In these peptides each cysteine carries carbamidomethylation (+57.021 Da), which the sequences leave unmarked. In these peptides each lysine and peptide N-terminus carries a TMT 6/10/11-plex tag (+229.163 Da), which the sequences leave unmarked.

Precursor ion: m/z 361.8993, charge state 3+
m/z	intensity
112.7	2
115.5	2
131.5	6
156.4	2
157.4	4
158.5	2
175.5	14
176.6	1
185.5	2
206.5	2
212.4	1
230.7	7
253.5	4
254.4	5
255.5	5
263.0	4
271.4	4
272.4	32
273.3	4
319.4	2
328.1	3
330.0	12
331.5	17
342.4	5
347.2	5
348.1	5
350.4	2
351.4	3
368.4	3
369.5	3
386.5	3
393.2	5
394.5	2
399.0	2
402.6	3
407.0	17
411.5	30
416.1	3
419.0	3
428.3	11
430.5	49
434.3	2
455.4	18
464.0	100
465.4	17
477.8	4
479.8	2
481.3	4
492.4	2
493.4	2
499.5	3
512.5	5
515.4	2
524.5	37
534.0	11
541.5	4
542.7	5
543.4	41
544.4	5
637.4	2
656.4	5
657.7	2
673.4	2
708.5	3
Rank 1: EALIRPR
Match confidence: confident
Modifications: only the fixed ones; Formula: C45[13C]4H87N14[15N]O12; Theoretical neutral mass: 1082.6763 Da; Bonds covered: 5 of 6; Protein: Membrane-associated protein (PAPYR_1043, A0ABQ8UVC9); Residues: 560-566; Taxon: Paratrimastix pyriformis; Precursor neutral mass: 1082.676 Da
Marked peaks: {"y2+": 272.4, "y3+": 428.3, "y4+": 541.5, "y4++": 271.4, "b2+": 430.5, "b3+": 543.4, "b5++": 407.0, "b6++": 455.4, "b3+ isotope": 544.4}

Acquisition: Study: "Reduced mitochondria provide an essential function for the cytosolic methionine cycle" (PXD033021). The material is from Paratrimastix pyriformis. Recorded for this sample: material: cells; tmt channels: differential centrifugation subcellular fractions (LOPIT). The proteins were cleaved with trypsin. Run on Orbitrap Fusion, fragmented with CID. Fragment m/z values are accurate only to about 0.5.